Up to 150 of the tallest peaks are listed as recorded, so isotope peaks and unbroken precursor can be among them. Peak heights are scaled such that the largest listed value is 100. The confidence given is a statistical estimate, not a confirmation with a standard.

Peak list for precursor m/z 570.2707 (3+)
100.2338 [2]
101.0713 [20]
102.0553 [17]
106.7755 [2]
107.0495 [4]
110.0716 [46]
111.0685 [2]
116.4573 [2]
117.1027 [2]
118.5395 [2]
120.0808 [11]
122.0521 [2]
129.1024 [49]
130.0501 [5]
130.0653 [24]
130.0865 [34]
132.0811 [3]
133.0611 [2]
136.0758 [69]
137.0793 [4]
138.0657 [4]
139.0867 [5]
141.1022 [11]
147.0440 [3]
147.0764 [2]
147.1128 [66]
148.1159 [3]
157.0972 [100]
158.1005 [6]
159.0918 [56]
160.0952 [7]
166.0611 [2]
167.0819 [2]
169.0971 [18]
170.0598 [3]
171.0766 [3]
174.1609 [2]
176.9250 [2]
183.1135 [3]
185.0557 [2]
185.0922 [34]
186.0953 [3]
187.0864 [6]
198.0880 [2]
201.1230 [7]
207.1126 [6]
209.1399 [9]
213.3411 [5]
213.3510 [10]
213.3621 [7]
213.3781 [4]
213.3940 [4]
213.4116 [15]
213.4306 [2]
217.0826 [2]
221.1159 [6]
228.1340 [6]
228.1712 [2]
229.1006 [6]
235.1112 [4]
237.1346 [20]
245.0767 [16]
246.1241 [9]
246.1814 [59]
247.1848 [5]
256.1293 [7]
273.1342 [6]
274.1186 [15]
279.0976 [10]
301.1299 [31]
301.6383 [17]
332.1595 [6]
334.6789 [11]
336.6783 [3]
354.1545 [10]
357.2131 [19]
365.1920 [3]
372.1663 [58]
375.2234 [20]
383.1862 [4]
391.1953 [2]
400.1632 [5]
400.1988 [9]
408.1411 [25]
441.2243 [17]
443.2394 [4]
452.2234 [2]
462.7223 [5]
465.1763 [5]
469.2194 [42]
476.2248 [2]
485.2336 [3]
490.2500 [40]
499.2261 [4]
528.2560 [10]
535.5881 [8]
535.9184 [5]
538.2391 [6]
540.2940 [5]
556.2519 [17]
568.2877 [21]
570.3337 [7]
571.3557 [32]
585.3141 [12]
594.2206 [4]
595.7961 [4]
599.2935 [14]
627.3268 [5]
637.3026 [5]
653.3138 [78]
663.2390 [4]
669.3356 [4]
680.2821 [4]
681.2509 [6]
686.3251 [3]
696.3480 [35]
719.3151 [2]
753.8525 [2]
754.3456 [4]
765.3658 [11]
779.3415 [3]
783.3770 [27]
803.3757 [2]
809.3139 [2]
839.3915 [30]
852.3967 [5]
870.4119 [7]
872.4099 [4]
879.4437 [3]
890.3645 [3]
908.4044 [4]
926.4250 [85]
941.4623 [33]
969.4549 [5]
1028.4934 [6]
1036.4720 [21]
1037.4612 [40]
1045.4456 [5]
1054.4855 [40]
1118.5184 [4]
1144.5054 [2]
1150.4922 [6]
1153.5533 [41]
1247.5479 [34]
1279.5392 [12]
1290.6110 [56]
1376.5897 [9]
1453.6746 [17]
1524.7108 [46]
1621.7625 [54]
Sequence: SPAYHVQSWYDEVK [99%]
Modifications: none
Elemental formula: C79H109N19O24
Calculated mass: 1707.7893 Da
Cleavages seen: 13 of 13
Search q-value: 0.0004
Peak assignments: 101.0713 immonium Q, 102.0553 immonium E, 110.0716 immonium H, 129.1024 y1-H2O, 130.0865 y1-NH3, 136.0758 immonium Y, 137.0793 immonium Y 13C, 141.1022 int PA-CO, 147.1128 y1, 148.1159 y1 13C, 157.0972 a2, 158.1005 a2 13C, 159.0918 immonium W, 160.0952 immonium W 13C, 167.0819 b2-H2O, 169.0971 int PA, 185.0922 b2, 186.0953 b2 13C, 209.1399 int HV-CO, 217.0826 int DE-CO, 228.1340 a3, 228.1712 y2-H2O, 237.1346 int HV, 245.0767 int DE, 246.1241 int SW-CO, 246.1814 y2, 247.1848 y2 13C, 256.1293 b3, 273.1342 int YH-CO, 274.1186 int SW, 279.0976 int YD, 301.1299 int YH, 332.1595 int PAY, 357.2131 y3-H2O, 365.1920 int HVQ, 372.1663 int AYH, 375.2234 y3, 383.1862 b7-H2O++, 400.1988 int YHV, 408.1411 int YDE, 452.2234 int HVQS, 465.1763 int WYD, 469.2194 int PAYH, 490.2500 y4, 528.2560 a5, 538.2391 b5-H2O, 556.2519 b5, 568.2877 int PAYHV, 594.2206 int WYDE, 637.3026 b6-H2O, 653.3138 y5, 696.3480 int PAYHVQ, 753.8525 y12-H2O++, 754.3456 y12-NH3++, 765.3658 b7-H2O, 783.3770 b7, 839.3915 y6, 852.3967 b8-H2O, 870.4119 b8, 926.4250 y7, 1036.4720 y8-H2O, 1037.4612 y8-NH3, 1054.4855 y8, 1153.5533 y9, 1290.6110 y10, 1453.6746 y11, 1524.7108 y12, 1621.7625 y13

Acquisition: The sample derives from Xenopus laevis. Conditions of this sample: material: calvaria bone (frontoparietal); time: stage NF60 (metamorphic tadpole). Proteins were proteolysed with trypsin. Tandem mass spectra were obtained on Q Exactive HF-X. These are deconvoluted peaks, so an ion of higher charge, the precursor included, can appear at its 1+ m/z.